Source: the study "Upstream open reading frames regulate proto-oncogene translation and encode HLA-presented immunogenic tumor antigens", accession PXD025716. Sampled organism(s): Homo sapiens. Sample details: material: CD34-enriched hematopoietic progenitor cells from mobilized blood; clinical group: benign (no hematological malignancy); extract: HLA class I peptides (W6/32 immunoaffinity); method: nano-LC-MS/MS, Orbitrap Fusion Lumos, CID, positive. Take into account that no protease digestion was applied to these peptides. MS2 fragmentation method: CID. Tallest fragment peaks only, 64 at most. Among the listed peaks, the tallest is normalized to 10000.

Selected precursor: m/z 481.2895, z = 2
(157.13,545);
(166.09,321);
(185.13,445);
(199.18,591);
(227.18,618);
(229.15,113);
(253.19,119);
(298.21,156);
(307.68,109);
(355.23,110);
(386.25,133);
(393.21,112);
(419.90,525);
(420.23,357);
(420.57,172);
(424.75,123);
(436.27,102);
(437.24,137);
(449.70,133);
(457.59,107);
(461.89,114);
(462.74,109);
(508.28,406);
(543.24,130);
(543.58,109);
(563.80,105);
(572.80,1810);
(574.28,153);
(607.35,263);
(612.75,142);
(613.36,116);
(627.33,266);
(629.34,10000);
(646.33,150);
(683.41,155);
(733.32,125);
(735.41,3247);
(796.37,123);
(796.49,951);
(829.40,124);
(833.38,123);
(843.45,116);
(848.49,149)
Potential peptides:
1. IIQVSAALF	0.45
2. ILGAEKALF	0.35
Precursor neutral mass: 960.564 Da
Peak labels for the first candidate:
* 735.41 = y7+
* 796.49 = b8+
* 227.18 = b2+
* 199.18 = a2+
* 508.28 = y5+
* 166.09 = y1+
* 607.35 = y6+
* 683.41 = b7+
* 848.49 = y8+
* 355.23 = b3+